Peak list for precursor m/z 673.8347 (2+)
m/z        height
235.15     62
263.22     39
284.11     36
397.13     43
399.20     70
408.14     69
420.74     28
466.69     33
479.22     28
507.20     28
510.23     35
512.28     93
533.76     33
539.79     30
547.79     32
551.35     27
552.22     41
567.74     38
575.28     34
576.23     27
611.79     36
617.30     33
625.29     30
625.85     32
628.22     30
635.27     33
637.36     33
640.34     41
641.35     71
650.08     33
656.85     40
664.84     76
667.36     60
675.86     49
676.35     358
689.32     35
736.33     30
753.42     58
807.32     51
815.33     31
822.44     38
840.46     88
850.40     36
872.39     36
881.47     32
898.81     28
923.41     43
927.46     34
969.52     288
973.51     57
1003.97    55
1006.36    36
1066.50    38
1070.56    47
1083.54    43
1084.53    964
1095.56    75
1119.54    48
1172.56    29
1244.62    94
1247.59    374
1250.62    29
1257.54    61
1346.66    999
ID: VYDESIQLDHK, probability 99%
PTMs: none; Error: +2.6 ppm; Share of listed intensity explained: 59%; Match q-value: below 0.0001; Source protein: Prolow-density lipoprotein receptor-related protein 1 (LRP1, Q07954); Taxon: Homo sapiens; Residues whose order the peaks leave open: D9-K11
Peak identities: 399.20 y3 | 420.74 y7^2 | 479.22 a4 | 507.20 b4 | 512.28 y4 | 533.76 y9-H2O^2 | 576.23 b5-H2O | 640.34 y5 | 664.84 p-H2O^2 | 689.32 b6-H2O | 753.42 y6 | 822.44 y7-H2O | 840.46 y7 | 969.52 y8 | 1066.50 y9-H2O | 1084.53 y9 | 1247.59 y10 | 1346.66 p

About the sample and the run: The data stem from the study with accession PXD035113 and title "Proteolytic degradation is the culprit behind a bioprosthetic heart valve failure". The origin of the sample is Homo sapiens. The peptides come from proteins digested with trypsin. Instrument used: maXis.